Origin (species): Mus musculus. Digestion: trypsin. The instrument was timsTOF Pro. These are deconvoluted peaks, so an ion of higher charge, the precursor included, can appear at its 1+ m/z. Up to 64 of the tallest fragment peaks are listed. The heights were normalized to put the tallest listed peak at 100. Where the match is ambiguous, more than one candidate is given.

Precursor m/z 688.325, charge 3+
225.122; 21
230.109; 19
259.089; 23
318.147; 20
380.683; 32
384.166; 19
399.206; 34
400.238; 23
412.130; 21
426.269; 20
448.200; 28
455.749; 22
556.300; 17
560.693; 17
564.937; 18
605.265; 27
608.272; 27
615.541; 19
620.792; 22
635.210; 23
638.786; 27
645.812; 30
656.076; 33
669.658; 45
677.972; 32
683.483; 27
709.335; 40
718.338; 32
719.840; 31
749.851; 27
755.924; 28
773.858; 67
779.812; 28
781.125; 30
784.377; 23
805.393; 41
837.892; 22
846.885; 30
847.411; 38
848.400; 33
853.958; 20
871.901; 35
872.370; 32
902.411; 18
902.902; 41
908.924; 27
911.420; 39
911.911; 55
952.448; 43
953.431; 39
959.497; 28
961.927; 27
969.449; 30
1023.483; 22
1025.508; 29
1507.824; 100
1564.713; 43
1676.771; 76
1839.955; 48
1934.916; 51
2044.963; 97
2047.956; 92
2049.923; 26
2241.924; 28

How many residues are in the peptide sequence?
16 residues in total.

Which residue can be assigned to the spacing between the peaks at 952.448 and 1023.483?
With a residue mass of 71.037, alanine (A) matches the gap of 71.035.

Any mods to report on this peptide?
No.

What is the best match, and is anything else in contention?
QLEQEQFHAFEEMIQR [firm]

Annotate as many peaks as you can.
805.39 y6; 952.45 y7 +F; 1023.48 y8 +A; 718.34 y11^2 +QFH; 1564.71 y12 +E; 846.89 y13^2 +Q; 911.42 y14^2 +E; 1934.92 y15 +L; 709.34 y11-18^2; 773.86 y12-18^2; 837.89 y13-18^2; 902.41 y14-18^2; 902.90 y14-17^2; 225.12 b2-17; 620.79 b10-18^2; 871.90 b14-18^2; 872.37 b14-17^2

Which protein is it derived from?
STAM-binding protein (Stambp, Q9CQ26), residues 156 to 171.

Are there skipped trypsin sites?
Zero missed sites.

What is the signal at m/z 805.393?
The signal at m/z 805.393 corresponds to y6, namely the last 6 residues (EEMIQR), charge 1+.